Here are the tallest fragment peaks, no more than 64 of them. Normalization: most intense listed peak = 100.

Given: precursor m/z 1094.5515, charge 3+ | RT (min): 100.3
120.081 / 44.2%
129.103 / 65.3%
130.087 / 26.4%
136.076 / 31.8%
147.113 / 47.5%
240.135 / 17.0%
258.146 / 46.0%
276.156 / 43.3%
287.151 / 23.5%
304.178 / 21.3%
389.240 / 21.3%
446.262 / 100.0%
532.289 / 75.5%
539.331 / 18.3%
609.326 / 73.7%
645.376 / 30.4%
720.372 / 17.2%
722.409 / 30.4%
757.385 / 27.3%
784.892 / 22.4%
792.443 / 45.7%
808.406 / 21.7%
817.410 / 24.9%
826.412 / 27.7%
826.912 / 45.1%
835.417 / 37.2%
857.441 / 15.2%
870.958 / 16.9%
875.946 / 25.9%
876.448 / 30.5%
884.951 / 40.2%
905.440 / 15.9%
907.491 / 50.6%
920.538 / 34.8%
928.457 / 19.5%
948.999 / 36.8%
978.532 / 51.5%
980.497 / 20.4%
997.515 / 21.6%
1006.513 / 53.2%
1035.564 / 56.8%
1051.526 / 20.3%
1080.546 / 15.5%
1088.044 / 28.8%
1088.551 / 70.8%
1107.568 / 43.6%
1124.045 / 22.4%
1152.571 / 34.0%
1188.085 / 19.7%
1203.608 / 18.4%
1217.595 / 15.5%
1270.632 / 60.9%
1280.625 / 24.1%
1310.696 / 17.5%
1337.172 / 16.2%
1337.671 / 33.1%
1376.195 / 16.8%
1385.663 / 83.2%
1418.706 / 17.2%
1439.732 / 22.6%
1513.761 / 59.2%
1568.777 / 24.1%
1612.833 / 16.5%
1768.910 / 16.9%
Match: FRLDIFKDFQEETVKDYEAGQLYGLEK
Chance of being right: 99%
PTMs: none
Error: +1.1 ppm
Matched intensity: 89%
From protein: La-related protein 1 (LARP1, Q6PKG0)
Residues: 966-992
Taxon: Homo sapiens
Order not shown by the fragments: F1-R2, L3-D4, F9-Q10, G20-Q21
Matched peaks:
120.081 / 44.2% = immonium F
129.103 / 65.3% = y(1)-18
130.087 / 26.4% = y(1)-17
136.076 / 31.8% = immonium Y
147.113 / 47.5% = y(1)
240.135 / 17.0% = n/a
258.146 / 46.0% = y(2)-18
276.156 / 43.3% = y(2)
287.151 / 23.5% = b(2)-17
304.178 / 21.3% = b(2)
389.240 / 21.3% = y(3)
446.262 / 100.0% = y(4)
532.289 / 75.5% = b(4)
539.331 / 18.3% = n/a
609.326 / 73.7% = y(5)
645.376 / 30.4% = b(5)
720.372 / 17.2% = b(11)^2
722.409 / 30.4% = y(6)
757.385 / 27.3% = y(13)^2
784.892 / 22.4% = b(12)^2
792.443 / 45.7% = b(6)
808.406 / 21.7% = n/a
817.410 / 24.9% = n/a
826.412 / 27.7% = b(13)-18^2
826.912 / 45.1% = b(13)-17^2
835.417 / 37.2% = b(13)^2
857.441 / 15.2% = y(15)^2
870.958 / 16.9% = n/a
875.946 / 25.9% = b(14)-18^2
876.448 / 30.5% = b(14)-18^2 iso1
884.951 / 40.2% = b(14)^2
905.440 / 15.9% = n/a
907.491 / 50.6% = y(8)
920.538 / 34.8% = b(7)
928.457 / 19.5% = n/a
948.999 / 36.8% = b(15)^2
978.532 / 51.5% = y(9)
980.497 / 20.4% = n/a
997.515 / 21.6% = b(16)-18^2
1006.513 / 53.2% = b(16)^2
1035.564 / 56.8% = b(8)
1051.526 / 20.3% = n/a
1080.546 / 15.5% = n/a
1088.044 / 28.8% = b(17)^2
1088.551 / 70.8% = precursor-18^3
1107.568 / 43.6% = y(10)
1124.045 / 22.4% = y(19)^2
1152.571 / 34.0% = b(18)^2
1188.085 / 19.7% = b(19)^2
1203.608 / 18.4% = n/a
1217.595 / 15.5% = n/a
1270.632 / 60.9% = y(11)
1280.625 / 24.1% = b(21)^2
1310.696 / 17.5% = b(10)
1337.172 / 16.2% = b(22)^2
1337.671 / 33.1% = b(22)^2 iso1
1376.195 / 16.8% = n/a
1385.663 / 83.2% = y(12)
1418.706 / 17.2% = b(23)^2
1439.732 / 22.6% = b(11)
1513.761 / 59.2% = y(13)
1568.777 / 24.1% = b(12)
1612.833 / 16.5% = y(14)
1768.910 / 16.9% = b(14)

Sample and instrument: The sample material stems from Homo sapiens. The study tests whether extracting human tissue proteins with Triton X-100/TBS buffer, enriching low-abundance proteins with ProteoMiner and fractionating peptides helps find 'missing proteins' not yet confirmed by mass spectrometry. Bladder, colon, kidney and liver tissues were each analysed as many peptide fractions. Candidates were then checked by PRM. Protease: trypsin. Fragmentation by HCD.